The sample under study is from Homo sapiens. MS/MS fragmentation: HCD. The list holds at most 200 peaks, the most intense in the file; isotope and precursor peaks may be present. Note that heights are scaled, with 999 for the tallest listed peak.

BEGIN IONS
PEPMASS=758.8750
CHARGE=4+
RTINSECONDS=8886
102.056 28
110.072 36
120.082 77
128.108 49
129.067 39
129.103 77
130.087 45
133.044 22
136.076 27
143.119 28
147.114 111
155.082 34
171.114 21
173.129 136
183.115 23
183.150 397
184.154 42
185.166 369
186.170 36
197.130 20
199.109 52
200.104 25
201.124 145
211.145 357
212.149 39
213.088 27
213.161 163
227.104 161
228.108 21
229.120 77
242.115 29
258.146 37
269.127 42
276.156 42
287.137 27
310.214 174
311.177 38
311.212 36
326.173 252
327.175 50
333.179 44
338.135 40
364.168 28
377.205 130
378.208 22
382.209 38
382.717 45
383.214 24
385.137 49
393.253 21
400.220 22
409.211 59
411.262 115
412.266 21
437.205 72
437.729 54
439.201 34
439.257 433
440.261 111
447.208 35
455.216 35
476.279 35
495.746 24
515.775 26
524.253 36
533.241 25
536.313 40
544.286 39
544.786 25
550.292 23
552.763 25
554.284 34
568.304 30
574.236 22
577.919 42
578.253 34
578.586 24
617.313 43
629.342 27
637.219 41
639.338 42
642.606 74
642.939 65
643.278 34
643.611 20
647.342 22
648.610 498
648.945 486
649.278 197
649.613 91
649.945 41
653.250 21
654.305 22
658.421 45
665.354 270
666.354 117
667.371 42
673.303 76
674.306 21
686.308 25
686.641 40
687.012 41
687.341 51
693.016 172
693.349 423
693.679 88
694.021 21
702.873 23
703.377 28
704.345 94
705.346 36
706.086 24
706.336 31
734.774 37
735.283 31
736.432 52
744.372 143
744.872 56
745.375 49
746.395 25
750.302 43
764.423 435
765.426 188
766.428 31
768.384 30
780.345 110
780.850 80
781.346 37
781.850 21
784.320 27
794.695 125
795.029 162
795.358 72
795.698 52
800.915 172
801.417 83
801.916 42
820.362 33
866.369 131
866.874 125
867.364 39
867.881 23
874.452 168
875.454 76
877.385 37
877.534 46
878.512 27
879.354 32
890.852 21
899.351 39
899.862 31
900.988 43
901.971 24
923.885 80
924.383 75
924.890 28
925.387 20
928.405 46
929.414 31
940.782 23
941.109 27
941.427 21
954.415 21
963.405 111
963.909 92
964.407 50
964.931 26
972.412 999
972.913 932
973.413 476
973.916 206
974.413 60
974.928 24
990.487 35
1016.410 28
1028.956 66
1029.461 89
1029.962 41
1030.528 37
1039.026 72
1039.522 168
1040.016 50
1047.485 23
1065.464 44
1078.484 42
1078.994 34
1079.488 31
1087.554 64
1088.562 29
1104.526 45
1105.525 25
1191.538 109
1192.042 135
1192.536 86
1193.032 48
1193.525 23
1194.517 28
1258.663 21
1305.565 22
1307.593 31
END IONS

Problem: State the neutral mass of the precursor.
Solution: Mass (neutral) 3031.471 Da, computed as (m/z − 1.00728) × 4.

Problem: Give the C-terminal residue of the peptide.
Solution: K, lysine.

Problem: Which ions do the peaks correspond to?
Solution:
147.114: y1
276.156: y2
377.205: y3
639.338: y5
768.384: y6
928.405: y7
1065.464: y8
533.241: y8++
1194.517: y9
1307.593: y10
654.305: y10++
780.345: y12++
866.369: y14++
577.919: y14+++
923.885: y15++
972.412: y16++
648.610: y16+++
1028.956: y17++
686.308: y17+++
1078.484: y18++
1191.538: y20++
794.695: y20+++
940.782: y24+++
213.161: b2
310.214: b3
129.103: y1-H2O
130.087: y1-NH3
258.146: y2-H2O
963.405: y16-H2O++
185.166: a2
326.173: internal-VEP
385.137: internal-PDGD
439.257: internal-PIVE
455.216: internal-VEPE
536.313: internal-PIVEP
665.354: internal-PIVEPE
102.056: imm(E)
110.072: imm(H)
133.044: imm(C(cam))
136.076: imm(Y)
186.170: a2 M+1
327.175: internal-VEP M+1
378.208: y3 M+1
440.261: internal-PIVE M+1
578.253: y14+++ M+1
578.586: y14+++ M+2
648.945: y16+++ M+1
649.278: y16+++ M+2
649.613: y16+++ M+3
666.354: internal-PIVEPE M+1
686.641: y17+++ M+1
780.850: y12++ M+1
781.346: y12++ M+2
781.850: y12++ M+3
795.029: y20+++ M+1
795.358: y20+++ M+2
795.698: y20+++ M+3
866.874: y14++ M+1
924.383: y15++ M+1
924.890: y15++ M+2
925.387: y15++ M+3
929.414: y7 M+1
941.109: y24+++ M+1
963.909: y16-H2O++ M+1
964.407: y16-H2O++ M+2
972.913: y16++ M+1
973.413: y16++ M+2
973.916: y16++ M+3
1029.461: y17++ M+1
1029.962: y17++ M+2
1078.994: y18++ M+1
1079.488: y18++ M+2
1192.042: y20++ M+1
1192.536: y20++ M+2
1193.032: y20++ M+3

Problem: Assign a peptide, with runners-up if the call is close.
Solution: LVPIVEPEVIPDGDHDLEHC(cam)Q(deam)YVTEK [0.99]

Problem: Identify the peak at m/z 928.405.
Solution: The peak at m/z 928.405 belongs to y7, i.e. the last 7 residues (CQYVTEK), charge 1+.